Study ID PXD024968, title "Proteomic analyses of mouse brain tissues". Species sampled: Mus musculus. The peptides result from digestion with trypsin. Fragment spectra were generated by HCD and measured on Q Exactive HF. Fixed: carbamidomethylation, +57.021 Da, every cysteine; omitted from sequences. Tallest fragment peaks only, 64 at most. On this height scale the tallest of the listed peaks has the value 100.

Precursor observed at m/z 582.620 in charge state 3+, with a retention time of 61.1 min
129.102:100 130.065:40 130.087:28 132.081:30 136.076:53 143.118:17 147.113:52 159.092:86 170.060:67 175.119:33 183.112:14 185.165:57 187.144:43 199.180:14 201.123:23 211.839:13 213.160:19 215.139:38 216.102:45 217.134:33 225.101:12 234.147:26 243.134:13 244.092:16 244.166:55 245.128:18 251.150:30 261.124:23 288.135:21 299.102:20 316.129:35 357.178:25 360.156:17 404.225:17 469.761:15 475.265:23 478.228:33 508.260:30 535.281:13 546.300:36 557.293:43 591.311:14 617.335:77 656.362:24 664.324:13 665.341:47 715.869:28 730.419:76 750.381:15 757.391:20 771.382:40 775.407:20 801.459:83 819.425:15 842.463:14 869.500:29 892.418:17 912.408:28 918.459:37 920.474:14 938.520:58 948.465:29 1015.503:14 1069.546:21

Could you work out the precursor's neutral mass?
1744.838 Da [(m/z − 1.00728) × 3].

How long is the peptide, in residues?
The peptide is 16 residues long.

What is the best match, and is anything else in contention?
WETPYMHALAAAAASR, 99%

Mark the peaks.
imm. W at 159.092, y9 at 801.459, y7 at 617.335, y8 at 730.419, y10 at 938.520, imm. Y at 136.076, y13^2 at 665.341, y15-18^2 at 771.382, y6 at 546.300, b2 at 316.129, y1 at 175.119, y14^2 at 715.869, y5 at 475.265, a2 at 288.135, y11 at 1069.546, y2-17 at 245.128, y4 at 404.225, y10^2 at 469.761, y11^2 at 535.281

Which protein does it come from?
Guanidinoacetate N-methyltransferase (Gamt, O35969), residues 45 to 60.

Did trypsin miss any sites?
Missed cleavages: none.

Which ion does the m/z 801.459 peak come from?
At m/z 801.459 the ion is y9, which denotes the last 9 residues (ALAAAAASR), charge 1+.